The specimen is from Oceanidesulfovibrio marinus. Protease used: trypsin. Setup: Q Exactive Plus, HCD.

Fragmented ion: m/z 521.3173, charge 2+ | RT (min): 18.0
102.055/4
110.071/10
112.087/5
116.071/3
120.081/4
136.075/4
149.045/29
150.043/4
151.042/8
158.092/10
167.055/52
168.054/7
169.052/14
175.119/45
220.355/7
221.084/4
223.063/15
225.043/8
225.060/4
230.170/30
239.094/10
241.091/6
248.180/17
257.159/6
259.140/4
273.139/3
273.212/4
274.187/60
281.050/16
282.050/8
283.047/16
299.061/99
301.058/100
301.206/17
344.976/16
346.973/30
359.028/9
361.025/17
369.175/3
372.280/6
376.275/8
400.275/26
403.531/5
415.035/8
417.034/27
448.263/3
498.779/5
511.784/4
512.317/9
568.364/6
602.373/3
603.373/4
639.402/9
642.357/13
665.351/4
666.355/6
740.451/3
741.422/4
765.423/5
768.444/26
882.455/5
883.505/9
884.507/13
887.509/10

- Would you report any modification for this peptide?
  Modified: yes (a TMT 6/10/11-plex tag on the N-terminus).

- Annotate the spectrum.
  175.119 = y(1), 274.187 = y(2), 642.357 = y(6), 741.422 = y(7), 301.206 = b(1), 400.275 = b(2), 568.364 = b(4), 639.402 = b(5), 768.444 = b(6), 158.092 = y(1)-NH3, 257.159 = y(2)-NH3, 273.212 = a(1), 372.280 = a(2), 740.451 = a(6), 369.175 = internal PAAE, 102.055 = imm E, 112.087 = imm R-NH3, 230.170 = intact tag

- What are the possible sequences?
  1) [TMT6plex]-AVPAAEVR [secure]

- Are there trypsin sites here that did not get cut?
  No.